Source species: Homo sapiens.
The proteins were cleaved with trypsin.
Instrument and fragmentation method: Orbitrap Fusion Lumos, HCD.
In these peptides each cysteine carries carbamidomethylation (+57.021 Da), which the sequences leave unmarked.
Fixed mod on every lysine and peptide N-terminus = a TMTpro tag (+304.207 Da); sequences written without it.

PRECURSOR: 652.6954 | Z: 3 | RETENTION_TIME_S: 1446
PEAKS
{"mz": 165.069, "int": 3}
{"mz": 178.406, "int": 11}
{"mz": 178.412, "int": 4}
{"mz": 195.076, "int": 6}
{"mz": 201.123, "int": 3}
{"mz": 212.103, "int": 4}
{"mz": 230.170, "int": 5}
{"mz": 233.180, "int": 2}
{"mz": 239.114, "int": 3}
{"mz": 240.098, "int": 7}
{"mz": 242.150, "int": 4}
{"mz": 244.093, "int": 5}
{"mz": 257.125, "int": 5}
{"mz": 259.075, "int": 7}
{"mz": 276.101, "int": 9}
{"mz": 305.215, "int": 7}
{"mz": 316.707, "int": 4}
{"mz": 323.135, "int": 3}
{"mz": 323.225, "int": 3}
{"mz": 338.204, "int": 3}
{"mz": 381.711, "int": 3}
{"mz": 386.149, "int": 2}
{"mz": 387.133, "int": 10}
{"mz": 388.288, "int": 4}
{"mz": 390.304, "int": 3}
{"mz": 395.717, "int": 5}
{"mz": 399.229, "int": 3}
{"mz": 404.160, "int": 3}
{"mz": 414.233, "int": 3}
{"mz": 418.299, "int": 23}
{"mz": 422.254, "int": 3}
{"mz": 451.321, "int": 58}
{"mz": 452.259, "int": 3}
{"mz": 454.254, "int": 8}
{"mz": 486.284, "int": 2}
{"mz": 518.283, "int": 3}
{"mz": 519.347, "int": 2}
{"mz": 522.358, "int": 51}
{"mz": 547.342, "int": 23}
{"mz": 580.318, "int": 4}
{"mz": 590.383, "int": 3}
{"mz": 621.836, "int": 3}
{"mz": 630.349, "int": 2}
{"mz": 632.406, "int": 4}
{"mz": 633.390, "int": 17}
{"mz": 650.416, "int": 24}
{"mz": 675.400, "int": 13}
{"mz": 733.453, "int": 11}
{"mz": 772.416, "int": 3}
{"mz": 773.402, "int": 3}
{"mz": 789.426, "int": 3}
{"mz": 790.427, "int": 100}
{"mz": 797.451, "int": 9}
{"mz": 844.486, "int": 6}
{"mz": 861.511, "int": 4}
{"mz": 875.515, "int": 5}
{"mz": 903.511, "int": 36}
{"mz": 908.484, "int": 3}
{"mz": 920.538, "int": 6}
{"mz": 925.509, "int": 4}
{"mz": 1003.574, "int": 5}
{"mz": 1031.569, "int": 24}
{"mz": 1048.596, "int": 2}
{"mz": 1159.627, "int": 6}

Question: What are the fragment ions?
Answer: 242.150 internal LQ, 244.093 internal QD, 257.125 internal QQ, 276.101 internal QM(+15.99), 305.215 tag ion, 390.304 a1, 399.229 y4 2+, 404.160 internal QQM(+15.99), 418.299 b1, 451.321 y1, 519.347 a2, 522.358 y2, 547.342 b2, 632.406 y3-H2O, 633.390 y3-NH3, 650.416 y3, 675.400 b3, 733.453 y4-CH4SO, 772.416 b4-H2O, 773.402 b4-NH3, 790.427 b4, 797.451 y4, 861.511 y5-CH4SO, 875.515 a5, 903.511 b5, 908.484 y5-NH3, 925.509 y5, 1003.574 a6, 1031.569 b6, 1159.627 b7

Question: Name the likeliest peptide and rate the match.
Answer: LEQDLQQM(+15.99)QAK
ID confidence: 99%